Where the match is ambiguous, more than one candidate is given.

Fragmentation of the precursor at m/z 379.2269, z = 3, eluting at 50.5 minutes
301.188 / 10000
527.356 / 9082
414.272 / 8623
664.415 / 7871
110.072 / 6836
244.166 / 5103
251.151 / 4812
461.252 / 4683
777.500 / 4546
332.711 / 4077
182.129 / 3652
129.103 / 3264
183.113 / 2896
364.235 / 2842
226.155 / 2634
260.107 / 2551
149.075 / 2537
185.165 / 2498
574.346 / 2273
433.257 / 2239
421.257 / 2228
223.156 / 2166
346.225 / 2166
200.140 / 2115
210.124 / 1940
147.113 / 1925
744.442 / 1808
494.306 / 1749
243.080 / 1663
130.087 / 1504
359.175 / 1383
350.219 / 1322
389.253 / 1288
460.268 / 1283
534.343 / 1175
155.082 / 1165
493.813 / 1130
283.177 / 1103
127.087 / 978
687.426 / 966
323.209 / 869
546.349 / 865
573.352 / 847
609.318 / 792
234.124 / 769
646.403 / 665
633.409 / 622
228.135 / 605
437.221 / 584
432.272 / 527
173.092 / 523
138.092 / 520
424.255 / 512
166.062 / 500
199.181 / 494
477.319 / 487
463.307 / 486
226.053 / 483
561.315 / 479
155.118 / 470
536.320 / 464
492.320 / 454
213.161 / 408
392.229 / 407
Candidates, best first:
1. MQVLHLLGPK (secure, 99%)
Mods: none
Mass error: +0.5 ppm
Explained intensity: 71%
Backbone bonds with an ion: 8 of 9
From protein: Glutamine--tRNA ligase (QARS1, P47897)
Location: 171-180
Protein's organism: Homo sapiens
Observed mass: 1134.659 Da
Order not fixed by the main ion series: M1-Q2
Matched peaks: {"110.07": "immonium H", "127.09": "internal GP-CO", "129.10": "y1-H2O+", "130.09": "y1-NH3+", "147.11": "y1+", "155.08": "internal GP", "185.17": "internal VL-CO", "200.14": "internal QV-CO", "213.16": "internal VL", "223.16": "internal LH-CO", "226.16": "y2-H2O+", "228.14": "internal QV", "243.08": "b2-NH3+", "244.17": "y2+", "251.15": "internal LH", "260.11": "b2+", "283.18": "y3-H2O+", "301.19": "y3+", "332.71": "y6++", "350.22": "internal VLH", "359.18": "b3+", "364.24": "internal LHL", "389.25": "y7++", "414.27": "y4+", "421.26": "internal HLLG", "477.32": "internal LHLL", "494.31": "y9-NH3++", "527.36": "y5+", "609.32": "b5+", "664.42": "y6+", "777.50": "y7+"}

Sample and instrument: The specimen is from Homo sapiens. Ions fragmented via HCD.